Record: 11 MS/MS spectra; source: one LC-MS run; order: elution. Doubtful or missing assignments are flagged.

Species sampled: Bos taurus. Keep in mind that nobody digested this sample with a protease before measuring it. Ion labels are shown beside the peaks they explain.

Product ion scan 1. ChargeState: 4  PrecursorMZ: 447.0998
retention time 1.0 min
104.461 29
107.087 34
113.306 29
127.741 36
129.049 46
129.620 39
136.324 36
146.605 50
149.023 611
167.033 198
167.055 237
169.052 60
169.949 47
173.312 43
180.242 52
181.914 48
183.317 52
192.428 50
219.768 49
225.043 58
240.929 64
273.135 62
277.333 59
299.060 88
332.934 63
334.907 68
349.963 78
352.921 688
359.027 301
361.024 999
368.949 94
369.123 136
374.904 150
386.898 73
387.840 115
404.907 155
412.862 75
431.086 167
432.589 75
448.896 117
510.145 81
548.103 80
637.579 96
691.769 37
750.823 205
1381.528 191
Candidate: unknown

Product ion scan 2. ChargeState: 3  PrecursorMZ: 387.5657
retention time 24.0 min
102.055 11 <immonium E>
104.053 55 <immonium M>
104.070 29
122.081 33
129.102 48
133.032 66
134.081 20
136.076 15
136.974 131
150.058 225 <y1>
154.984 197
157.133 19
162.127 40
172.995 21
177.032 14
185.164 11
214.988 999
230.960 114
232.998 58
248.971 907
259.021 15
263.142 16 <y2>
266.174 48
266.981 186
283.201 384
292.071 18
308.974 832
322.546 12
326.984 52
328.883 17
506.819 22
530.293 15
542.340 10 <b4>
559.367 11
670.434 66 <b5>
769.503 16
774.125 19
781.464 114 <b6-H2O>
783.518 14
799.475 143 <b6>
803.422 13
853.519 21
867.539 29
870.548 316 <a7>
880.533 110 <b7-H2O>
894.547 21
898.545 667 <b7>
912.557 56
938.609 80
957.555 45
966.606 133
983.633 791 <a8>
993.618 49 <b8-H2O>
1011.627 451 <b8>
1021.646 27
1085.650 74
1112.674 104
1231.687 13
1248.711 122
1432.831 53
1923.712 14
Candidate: RKKEKEVIM 95%
Modifications: none | Mass error: +0.5 ppm

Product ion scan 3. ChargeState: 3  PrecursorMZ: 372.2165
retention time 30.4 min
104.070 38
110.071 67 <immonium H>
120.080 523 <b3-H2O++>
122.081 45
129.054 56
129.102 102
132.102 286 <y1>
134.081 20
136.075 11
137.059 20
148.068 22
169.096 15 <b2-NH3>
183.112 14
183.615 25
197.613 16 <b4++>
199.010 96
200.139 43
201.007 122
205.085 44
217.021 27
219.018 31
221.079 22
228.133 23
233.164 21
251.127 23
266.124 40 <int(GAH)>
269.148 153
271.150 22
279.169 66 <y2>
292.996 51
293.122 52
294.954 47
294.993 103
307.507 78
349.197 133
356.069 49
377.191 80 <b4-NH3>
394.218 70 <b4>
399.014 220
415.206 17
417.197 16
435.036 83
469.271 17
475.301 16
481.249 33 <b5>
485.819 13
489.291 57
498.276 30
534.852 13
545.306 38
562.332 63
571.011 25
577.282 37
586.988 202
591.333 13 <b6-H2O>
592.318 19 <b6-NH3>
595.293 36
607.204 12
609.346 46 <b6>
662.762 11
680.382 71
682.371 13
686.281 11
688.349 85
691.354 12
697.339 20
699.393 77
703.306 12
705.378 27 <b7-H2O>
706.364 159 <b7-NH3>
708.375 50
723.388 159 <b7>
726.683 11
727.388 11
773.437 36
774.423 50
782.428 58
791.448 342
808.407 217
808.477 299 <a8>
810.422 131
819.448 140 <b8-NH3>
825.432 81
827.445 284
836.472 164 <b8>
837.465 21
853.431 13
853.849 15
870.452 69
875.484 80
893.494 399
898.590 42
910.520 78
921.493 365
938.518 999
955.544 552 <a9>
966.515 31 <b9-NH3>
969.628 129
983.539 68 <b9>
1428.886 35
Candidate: KGAHSKNLFL 95%
Modifications: none | Mass error: -1.6 ppm

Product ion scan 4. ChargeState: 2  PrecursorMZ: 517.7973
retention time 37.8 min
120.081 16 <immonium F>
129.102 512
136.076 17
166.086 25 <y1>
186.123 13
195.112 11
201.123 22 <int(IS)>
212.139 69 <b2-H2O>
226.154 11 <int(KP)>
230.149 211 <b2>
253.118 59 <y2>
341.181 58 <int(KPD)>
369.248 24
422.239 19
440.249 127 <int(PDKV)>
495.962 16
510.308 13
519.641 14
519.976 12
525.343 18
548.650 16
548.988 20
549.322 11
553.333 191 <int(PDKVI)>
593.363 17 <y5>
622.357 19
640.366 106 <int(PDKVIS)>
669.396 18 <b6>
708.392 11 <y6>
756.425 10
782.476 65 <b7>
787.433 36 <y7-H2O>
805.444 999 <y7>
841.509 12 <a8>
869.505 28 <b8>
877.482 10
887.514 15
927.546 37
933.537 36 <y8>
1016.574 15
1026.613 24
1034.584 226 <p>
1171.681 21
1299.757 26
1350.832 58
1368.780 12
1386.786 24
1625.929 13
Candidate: TKPDKVISF 99%
Modifications: none | Mass error: -0.7 ppm

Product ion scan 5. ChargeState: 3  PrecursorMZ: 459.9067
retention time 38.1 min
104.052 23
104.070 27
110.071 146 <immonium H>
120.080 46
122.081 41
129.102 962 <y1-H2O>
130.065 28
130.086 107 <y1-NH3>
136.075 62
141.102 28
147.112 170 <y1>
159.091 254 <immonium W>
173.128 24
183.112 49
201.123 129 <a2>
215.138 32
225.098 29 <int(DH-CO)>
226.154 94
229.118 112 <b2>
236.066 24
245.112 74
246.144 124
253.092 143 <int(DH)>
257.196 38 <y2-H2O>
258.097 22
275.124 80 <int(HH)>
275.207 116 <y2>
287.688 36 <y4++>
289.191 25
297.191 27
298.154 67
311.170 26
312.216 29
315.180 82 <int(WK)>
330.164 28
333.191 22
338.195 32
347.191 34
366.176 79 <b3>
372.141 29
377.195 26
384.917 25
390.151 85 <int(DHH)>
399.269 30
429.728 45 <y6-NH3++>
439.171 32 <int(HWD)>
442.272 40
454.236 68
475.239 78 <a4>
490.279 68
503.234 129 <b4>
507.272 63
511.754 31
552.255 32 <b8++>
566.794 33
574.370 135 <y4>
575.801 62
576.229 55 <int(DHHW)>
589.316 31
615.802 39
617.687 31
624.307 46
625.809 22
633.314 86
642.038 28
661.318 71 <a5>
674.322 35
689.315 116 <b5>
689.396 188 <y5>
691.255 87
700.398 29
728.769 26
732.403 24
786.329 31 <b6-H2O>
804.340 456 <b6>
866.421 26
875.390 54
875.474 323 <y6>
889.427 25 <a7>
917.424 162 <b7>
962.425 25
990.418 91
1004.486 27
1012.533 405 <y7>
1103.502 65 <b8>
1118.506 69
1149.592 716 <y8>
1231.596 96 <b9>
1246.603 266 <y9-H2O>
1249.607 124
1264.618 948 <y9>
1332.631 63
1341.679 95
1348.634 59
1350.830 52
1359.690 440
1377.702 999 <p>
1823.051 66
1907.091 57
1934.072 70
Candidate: LDHHWDLWKK 99%
Modifications: none | Mass error: -0.5 ppm

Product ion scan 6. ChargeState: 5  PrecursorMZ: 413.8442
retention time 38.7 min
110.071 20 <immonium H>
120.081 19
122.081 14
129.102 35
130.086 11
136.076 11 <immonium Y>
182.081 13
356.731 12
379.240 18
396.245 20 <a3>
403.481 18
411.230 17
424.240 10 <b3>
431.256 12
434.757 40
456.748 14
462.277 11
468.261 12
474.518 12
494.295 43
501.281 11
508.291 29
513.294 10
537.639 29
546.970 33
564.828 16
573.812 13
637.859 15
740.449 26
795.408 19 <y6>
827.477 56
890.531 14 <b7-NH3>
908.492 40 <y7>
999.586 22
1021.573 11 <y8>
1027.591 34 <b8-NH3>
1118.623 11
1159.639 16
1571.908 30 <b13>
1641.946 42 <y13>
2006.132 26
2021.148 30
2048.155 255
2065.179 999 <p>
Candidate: [Gln->pyro-Glu]-QRRTLLRHILVSDRYR 90%
Modifications: cyclisation to pyroglutamate on the N-terminus | Mass error: +1.4 ppm

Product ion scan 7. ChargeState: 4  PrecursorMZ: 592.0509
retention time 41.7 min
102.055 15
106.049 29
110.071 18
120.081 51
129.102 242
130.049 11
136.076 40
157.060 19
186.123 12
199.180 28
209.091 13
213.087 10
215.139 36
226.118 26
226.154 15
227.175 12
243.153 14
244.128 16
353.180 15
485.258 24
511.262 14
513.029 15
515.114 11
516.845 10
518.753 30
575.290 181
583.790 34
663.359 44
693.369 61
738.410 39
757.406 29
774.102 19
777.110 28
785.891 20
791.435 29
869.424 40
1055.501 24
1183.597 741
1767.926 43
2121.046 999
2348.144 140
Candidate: no confident match

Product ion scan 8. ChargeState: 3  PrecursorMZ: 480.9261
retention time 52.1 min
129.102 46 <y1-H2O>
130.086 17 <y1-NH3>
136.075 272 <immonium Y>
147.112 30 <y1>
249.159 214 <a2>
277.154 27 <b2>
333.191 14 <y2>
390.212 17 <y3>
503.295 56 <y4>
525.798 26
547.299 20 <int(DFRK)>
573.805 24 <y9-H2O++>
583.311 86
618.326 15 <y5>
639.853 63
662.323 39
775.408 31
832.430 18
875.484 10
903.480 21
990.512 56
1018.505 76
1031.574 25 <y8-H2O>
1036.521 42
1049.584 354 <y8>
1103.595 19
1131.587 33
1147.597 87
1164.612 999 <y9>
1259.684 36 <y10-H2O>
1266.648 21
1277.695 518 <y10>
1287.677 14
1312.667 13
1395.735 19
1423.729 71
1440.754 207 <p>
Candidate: YIDFRKDLGWK 60%; alternatively YIDFKRDLGWK 35%
The fragments do not clearly separate these candidates.

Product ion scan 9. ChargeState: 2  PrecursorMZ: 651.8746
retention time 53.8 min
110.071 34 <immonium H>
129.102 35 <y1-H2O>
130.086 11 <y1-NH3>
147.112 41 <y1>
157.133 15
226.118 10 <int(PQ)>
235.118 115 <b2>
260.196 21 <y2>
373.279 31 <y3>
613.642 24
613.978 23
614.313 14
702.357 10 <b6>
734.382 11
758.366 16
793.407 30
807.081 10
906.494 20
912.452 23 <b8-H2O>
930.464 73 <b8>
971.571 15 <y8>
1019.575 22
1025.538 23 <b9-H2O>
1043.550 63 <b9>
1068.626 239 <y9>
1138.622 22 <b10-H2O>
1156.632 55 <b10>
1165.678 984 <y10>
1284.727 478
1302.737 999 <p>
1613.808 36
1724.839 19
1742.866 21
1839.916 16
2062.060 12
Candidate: HPPQIEIDLLK 99%
Modifications: none | Mass error: +0.2 ppm

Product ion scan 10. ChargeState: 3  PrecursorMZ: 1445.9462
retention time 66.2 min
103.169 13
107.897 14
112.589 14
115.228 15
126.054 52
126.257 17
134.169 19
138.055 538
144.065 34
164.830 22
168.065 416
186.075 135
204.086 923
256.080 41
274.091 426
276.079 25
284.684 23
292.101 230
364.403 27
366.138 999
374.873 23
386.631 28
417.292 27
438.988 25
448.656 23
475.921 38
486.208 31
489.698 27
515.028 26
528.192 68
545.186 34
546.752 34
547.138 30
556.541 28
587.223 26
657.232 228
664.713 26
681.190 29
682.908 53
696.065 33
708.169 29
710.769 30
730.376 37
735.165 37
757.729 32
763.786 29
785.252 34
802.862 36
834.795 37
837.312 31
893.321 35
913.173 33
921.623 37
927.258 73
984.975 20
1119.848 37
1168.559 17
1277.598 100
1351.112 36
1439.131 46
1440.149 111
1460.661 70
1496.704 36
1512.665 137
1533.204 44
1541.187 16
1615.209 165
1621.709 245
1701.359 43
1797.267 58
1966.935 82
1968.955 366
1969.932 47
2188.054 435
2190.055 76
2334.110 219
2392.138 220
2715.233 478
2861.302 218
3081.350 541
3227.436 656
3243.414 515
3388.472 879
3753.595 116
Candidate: unidentified

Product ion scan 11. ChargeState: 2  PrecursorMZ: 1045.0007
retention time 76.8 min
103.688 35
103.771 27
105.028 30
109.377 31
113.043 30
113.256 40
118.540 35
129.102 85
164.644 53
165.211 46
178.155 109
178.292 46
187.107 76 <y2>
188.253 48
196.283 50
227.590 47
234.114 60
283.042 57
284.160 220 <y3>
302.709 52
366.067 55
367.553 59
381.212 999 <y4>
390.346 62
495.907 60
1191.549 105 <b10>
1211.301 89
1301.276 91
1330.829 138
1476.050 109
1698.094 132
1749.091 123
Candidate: EPYPAEYEVINQFQPPPA 60%